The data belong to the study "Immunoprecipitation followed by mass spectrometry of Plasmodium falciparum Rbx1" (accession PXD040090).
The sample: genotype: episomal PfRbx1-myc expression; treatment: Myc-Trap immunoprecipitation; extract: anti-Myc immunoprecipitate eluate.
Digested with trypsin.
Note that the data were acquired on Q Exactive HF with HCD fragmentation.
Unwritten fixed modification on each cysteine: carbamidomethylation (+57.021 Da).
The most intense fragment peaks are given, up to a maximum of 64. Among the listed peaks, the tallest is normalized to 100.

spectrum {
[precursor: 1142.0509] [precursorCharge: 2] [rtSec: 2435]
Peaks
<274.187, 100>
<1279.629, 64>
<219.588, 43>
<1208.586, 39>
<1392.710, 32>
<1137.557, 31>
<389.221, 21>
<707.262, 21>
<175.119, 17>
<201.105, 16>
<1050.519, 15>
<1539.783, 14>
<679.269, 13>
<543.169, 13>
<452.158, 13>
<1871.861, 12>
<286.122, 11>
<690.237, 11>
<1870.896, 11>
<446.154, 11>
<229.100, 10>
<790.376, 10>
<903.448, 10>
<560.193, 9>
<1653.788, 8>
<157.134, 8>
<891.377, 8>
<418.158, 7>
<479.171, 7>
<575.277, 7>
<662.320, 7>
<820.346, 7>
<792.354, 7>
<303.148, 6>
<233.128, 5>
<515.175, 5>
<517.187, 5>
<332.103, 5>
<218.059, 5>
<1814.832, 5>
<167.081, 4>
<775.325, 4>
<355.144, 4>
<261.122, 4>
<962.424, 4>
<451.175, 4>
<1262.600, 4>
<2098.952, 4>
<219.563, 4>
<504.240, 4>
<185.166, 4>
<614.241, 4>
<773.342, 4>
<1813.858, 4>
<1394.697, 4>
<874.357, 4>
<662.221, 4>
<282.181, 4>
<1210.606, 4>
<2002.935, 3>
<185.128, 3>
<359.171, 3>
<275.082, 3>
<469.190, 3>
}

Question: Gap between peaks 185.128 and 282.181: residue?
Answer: The observed gap, 97.053, agrees with the residue mass of proline (P), 97.053.

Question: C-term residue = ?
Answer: The residue is arginine (R).

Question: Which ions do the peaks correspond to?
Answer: {"157.13": "a2", "175.12": "y1", "185.13": "b2", "201.11": "int(PM-CO)", "218.06": "int(GC)", "229.10": "int(PM)", "274.19": "y2", "275.08": "int(CN)", "282.18": "b3", "286.12": "int(PMG)", "332.10": "int(GCN)", "389.22": "y3", "446.15": "int(PMGC)", "479.17": "int(GCNF)", "504.24": "y4", "560.19": "int(PMGCN)", "575.28": "y5", "662.32": "y6", "707.26": "int(PMGCNF)", "773.34": "y7-NH3", "790.38": "y7", "874.36": "b8-NH3", "891.38": "b8", "903.45": "y8", "1050.52": "y9", "1137.56": "y10", "1208.59": "y11", "1262.60": "y12-NH3", "1279.63": "y12", "1392.71": "y13", "1539.78": "y14", "1813.86": "y16", "1870.90": "y17", "2098.95": "y19"}

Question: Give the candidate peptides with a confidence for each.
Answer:
1) AIPMGCNFIAASFIQSADDVR | 99%

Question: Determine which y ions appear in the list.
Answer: y1, y2, y3, y4, y5, y6, y7, y8, y9, y10, y11, y12, y13, y14, y16, y17 and y19.